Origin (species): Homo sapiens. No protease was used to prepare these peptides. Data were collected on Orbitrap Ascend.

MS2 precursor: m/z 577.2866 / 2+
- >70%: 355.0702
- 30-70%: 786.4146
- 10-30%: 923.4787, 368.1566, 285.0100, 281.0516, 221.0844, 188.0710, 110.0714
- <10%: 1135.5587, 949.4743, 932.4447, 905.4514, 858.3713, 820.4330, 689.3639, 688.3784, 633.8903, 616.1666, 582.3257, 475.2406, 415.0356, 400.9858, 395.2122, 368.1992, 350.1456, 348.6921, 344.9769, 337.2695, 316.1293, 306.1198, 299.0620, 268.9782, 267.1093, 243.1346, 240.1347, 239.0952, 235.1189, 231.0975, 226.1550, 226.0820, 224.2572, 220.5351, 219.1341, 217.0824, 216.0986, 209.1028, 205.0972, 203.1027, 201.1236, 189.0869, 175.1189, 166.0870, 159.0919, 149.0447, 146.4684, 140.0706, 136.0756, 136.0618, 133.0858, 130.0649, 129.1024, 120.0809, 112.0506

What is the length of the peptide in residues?
9 amino acid residues.

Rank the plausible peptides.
{"TEHPKINEW": 0.99}

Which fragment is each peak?
imm. H = 110.0714; imm. W = 159.0919; a2 = 203.1027; y1 = 205.0972; b2 = 231.0975; y2-H2O = 316.1293; b3-H2O = 350.1456; b3 = 368.1566; b8 2+ = 475.2406; internal-PKINE = 582.3257; b6-H2O = 688.3784; y5 = 689.3639; y6 = 786.4146; b7 = 820.4330; y7 = 923.4787; b8-NH3 = 932.4447; b8 = 949.4743